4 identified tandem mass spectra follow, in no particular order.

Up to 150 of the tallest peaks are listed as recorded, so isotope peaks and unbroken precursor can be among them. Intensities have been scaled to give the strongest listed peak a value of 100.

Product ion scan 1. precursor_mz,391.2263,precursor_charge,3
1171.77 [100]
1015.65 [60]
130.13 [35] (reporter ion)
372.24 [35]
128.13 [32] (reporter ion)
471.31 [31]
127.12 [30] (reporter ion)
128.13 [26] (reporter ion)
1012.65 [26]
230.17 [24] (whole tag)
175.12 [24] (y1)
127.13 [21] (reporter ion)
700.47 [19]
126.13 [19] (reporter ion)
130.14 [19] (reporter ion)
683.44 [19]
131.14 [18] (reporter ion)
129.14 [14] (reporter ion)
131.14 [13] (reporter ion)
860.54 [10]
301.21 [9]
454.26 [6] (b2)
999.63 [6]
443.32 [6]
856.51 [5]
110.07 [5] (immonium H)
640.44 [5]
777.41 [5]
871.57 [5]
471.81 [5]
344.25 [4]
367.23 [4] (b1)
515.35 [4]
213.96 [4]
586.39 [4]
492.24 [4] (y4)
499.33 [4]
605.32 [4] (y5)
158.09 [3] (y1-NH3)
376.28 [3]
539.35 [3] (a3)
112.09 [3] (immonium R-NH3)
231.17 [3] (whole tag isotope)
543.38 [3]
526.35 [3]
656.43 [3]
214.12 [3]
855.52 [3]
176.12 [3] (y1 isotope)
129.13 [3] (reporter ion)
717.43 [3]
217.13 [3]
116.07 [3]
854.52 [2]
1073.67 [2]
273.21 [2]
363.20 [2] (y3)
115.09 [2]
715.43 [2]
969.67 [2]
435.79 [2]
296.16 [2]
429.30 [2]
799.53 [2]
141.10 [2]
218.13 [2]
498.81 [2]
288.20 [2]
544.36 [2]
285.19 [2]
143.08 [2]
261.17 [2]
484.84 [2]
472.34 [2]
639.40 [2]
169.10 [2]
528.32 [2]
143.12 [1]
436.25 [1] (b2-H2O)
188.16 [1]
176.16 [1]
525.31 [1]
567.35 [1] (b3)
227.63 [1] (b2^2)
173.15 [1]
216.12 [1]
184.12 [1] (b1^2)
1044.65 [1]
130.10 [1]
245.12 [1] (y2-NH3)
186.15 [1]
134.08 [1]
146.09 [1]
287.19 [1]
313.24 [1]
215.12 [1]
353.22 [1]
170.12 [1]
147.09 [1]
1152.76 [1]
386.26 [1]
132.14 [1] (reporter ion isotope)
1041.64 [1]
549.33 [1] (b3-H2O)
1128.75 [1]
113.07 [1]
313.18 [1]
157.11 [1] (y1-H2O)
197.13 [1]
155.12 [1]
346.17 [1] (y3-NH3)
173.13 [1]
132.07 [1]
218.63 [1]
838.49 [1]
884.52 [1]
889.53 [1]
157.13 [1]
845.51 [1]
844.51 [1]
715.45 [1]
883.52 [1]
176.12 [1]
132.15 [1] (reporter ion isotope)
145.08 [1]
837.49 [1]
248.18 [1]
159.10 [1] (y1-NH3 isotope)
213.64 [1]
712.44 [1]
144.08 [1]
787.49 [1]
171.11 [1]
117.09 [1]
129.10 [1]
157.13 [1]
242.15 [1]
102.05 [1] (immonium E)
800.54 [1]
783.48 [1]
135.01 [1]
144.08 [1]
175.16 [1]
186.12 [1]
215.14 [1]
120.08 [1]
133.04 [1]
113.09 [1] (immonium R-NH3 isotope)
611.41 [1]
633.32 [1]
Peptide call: [+229.1629]-HSIIETSR (confidence 0.90)
Chemical formula: C47[13C]4H87N14[15N]O16 | Error: +0.9 ppm

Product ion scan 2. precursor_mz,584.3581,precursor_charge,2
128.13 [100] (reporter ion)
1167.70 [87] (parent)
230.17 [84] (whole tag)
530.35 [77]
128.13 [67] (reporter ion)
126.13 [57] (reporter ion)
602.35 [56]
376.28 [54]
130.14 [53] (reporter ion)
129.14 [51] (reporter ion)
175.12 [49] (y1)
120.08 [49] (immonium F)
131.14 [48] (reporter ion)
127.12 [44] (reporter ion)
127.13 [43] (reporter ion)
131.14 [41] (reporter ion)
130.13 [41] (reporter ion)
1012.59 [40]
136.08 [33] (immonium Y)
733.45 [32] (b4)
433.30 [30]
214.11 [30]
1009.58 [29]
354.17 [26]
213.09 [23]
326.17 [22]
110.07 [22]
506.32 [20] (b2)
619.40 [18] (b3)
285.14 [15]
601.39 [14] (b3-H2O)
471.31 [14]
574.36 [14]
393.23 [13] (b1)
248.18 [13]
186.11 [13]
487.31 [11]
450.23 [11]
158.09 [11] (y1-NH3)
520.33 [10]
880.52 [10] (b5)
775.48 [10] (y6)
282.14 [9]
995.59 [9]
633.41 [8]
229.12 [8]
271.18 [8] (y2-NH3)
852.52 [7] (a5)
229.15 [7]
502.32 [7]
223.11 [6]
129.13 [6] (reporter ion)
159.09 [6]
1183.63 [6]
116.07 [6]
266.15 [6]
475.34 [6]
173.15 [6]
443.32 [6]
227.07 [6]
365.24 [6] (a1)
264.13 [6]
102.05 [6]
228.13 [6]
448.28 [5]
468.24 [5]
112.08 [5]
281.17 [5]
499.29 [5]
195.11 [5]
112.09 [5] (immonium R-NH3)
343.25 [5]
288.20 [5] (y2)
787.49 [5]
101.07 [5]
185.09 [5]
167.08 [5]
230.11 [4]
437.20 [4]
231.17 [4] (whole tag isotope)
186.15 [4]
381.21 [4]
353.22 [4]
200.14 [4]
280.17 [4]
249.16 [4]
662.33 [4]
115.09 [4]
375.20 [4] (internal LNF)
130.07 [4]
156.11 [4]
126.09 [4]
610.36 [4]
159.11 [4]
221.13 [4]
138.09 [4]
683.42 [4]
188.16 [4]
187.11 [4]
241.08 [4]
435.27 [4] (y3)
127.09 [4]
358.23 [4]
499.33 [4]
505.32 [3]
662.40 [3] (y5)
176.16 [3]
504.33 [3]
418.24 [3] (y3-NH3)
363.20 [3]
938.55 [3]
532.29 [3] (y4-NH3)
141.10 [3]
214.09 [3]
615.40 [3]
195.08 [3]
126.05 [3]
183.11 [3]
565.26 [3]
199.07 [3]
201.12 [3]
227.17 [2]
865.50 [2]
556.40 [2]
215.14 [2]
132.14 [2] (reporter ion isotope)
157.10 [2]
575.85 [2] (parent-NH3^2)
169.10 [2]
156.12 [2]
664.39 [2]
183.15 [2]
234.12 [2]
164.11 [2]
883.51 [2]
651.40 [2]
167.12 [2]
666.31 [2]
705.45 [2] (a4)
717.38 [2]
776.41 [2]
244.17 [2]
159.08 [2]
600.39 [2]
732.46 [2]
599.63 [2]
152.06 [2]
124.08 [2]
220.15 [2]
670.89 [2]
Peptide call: [+229.1629]-YILNFLR (confidence 0.95)
Chemical formula: C54[13C]4H91N12[15N]O12 | Error: +0.2 ppm

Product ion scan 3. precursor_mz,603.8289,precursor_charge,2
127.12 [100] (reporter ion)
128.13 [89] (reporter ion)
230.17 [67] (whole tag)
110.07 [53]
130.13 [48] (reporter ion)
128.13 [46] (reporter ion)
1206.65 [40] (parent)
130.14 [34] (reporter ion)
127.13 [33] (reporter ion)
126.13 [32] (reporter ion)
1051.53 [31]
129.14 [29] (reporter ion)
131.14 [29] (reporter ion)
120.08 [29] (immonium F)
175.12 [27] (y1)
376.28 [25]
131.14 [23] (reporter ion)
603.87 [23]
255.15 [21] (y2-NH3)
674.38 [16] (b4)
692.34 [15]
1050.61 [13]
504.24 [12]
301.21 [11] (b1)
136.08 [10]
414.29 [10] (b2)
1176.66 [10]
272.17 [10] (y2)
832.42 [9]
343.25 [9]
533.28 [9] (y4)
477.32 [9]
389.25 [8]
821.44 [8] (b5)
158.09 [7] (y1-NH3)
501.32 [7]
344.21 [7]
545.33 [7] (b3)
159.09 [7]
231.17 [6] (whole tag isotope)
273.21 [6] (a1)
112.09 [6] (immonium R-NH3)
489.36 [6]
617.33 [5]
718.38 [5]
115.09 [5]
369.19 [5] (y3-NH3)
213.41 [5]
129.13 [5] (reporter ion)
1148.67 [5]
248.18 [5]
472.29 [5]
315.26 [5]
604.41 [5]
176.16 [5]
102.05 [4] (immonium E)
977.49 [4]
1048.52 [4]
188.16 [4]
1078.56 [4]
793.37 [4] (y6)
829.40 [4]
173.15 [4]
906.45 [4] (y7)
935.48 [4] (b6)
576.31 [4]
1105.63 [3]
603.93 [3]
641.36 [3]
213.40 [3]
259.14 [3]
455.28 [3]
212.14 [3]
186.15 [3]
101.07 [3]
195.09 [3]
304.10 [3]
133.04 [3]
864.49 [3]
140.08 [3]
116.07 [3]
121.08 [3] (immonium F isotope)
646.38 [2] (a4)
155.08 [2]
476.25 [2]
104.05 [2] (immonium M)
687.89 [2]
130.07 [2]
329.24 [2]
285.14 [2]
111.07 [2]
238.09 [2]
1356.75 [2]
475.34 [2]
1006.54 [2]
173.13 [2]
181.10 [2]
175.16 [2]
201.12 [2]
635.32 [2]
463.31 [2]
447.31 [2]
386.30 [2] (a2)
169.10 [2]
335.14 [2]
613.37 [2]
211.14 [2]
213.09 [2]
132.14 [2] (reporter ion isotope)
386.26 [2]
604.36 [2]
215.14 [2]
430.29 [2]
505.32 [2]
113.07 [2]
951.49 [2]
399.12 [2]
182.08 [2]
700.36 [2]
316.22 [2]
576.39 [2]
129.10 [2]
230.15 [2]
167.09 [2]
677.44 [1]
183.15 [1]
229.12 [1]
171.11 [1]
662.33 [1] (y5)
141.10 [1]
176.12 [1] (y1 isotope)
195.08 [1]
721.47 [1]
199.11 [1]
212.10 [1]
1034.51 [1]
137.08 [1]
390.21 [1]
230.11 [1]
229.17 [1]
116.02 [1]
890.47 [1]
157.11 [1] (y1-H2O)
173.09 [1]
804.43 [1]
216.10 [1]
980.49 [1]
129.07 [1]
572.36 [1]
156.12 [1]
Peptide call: [+229.1629]-AIMEFNPR (confidence 0.99)
Chemical formula: C51[13C]4H88N13[15N]O14S | Error: +0.2 ppm

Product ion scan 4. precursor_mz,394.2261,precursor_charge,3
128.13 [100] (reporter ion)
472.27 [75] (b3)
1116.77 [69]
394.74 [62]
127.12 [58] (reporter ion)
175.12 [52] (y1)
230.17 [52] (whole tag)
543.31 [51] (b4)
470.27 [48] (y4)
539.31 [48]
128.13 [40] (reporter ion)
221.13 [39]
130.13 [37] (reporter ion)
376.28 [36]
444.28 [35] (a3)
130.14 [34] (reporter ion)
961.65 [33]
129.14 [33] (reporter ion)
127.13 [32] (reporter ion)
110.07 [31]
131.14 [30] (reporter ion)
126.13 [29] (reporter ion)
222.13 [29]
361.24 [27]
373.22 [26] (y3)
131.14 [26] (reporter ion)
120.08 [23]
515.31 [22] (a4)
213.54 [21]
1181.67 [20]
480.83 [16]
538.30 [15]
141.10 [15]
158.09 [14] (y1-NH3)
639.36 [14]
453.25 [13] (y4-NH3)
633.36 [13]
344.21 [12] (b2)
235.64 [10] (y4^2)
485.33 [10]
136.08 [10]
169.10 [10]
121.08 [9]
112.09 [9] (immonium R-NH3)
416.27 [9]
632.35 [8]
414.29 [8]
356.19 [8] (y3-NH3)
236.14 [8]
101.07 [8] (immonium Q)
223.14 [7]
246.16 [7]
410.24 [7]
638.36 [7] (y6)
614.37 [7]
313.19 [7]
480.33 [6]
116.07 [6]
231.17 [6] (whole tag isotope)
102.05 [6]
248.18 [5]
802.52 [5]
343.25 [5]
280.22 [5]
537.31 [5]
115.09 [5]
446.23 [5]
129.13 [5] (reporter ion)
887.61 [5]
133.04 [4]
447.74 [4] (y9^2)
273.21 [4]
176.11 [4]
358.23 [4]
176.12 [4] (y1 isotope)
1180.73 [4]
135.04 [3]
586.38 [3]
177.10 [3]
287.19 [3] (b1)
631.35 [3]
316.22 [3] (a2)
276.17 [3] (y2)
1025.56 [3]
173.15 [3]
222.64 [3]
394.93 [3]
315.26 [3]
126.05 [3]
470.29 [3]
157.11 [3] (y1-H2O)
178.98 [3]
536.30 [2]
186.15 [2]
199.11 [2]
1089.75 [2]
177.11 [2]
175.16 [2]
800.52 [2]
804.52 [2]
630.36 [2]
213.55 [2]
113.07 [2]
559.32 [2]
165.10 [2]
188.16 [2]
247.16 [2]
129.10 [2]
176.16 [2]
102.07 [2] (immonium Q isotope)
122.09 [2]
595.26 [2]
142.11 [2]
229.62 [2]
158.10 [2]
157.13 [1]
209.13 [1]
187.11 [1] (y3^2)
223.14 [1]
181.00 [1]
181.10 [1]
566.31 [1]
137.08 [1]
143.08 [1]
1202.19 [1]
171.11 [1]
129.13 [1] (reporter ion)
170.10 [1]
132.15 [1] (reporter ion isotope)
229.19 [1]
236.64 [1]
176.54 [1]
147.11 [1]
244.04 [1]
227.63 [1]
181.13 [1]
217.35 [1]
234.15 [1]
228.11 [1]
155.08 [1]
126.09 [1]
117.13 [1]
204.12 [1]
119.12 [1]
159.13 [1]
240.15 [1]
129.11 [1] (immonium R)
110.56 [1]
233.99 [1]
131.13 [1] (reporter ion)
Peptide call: [+229.1629]-GGQAPAPPTR (confidence 0.99)
Chemical formula: C48[13C]4H86N15[15N]O15 | Error: +0.1 ppm

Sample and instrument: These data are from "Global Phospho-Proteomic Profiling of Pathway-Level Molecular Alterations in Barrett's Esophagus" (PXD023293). Biological source: Homo sapiens. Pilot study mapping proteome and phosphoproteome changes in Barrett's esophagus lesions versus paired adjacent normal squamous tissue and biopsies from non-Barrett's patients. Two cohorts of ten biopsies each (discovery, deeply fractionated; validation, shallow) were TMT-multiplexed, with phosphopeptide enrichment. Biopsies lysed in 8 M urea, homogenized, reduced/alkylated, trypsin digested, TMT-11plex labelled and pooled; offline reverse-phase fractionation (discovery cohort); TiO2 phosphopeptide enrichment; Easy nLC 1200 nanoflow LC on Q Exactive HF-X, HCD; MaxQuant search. Digestion was done with trypsin. The instrument used was Q Exactive HF-X. These are deconvoluted peaks, so an ion of higher charge, the precursor included, can appear at its 1+ m/z.